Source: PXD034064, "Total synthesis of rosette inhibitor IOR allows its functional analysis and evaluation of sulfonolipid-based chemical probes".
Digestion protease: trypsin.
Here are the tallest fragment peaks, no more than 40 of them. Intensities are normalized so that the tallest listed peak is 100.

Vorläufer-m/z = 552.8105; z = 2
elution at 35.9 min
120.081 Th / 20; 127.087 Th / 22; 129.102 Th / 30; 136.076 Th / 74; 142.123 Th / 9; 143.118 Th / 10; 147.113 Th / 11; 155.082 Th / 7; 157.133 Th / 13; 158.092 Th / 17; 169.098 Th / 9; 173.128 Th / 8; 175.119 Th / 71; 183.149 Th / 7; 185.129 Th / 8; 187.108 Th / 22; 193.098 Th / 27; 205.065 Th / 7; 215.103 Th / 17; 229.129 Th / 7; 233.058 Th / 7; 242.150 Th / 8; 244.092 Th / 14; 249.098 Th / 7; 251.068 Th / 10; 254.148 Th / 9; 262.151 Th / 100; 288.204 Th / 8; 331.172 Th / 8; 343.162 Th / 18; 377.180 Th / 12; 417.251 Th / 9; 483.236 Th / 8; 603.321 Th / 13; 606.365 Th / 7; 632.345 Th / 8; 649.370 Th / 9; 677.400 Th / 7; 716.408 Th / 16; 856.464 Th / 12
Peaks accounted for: y1 (147.11) | y5 (649.37) | b2 (215.10) | b3 (343.16) | y1-H2O (129.10) | y5-NH3 (632.35) | a2 (187.11)
Top hit: VDQIIM[+15.9949]AK[+43.0058]K
Est. probability: 40%
Alternative assignments: none close